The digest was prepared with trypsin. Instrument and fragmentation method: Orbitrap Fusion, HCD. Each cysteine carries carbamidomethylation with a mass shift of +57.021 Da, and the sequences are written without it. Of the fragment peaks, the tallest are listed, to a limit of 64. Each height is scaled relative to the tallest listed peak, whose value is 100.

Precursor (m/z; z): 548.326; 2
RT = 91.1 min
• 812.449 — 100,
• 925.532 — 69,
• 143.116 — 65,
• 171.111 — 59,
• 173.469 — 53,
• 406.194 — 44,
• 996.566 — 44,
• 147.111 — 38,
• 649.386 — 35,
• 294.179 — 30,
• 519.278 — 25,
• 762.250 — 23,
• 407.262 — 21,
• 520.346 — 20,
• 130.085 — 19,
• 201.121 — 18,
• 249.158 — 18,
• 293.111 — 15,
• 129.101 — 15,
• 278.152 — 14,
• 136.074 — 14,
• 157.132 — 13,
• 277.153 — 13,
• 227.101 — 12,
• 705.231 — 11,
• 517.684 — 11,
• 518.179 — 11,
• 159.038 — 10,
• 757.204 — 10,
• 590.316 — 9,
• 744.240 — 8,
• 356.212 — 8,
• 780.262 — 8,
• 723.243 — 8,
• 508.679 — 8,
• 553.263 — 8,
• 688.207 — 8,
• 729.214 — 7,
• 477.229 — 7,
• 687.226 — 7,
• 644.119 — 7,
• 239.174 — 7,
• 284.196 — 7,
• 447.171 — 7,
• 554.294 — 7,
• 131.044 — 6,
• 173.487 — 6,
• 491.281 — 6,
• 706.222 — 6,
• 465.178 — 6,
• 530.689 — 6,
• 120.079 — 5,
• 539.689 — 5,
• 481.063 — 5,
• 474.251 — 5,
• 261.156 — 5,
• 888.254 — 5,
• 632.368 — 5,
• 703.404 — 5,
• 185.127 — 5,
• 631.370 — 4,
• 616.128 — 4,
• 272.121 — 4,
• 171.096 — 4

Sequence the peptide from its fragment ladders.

Since the precursor at m/z 548.326 has charge 2+, its neutral mass is 1094.637 Da.

y series | from C-terminus | start H2O + H+ (19.018):
y1 147.111: +128.093 = K
y2 294.179: +147.068 = F
y3 407.262: +113.083 = L/I
y4 520.346: +113.084 = L/I
y5 649.386: +129.040 = E
y6 812.449: +163.063 = Y
y7 925.532: +113.083 = L/I
y8 996.566: +71.034 = A
From the last y ion to the whole peptide (MH+): 99.08 = V

Take a proton (1.007) as the start and read the b series from the N-terminus:
b2 171.111: +170.104 = a gap that fits A + V, or G + L/I (order open)
b3 284.196: +113.085 = L/I

Match = VAIYELLFK, mass (calc.) = 1094.638 Da. The mass differences alone cannot distinguish L from I.

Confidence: secure, 99%
Peaks accounted for:
  812.449 y6
  925.532 y7
  143.116 a2
  171.111 b2
  406.194 internal IYE
  996.566 y8
  147.111 y1
  649.386 y5
  294.179 y2
  519.278 internal IYEL
  407.262 y3
  520.346 y4
  130.085 y1-NH3
  293.111 internal YE
  129.101 y1-H2O
  136.074 immonium Y
  157.132 internal AI-CO
  277.153 y2-NH3
  356.212 internal ELL
  477.229 internal AIYE
  284.196 b3
  120.079 immonium F
  261.156 internal LF
  185.127 internal AI
  631.370 y5-H2O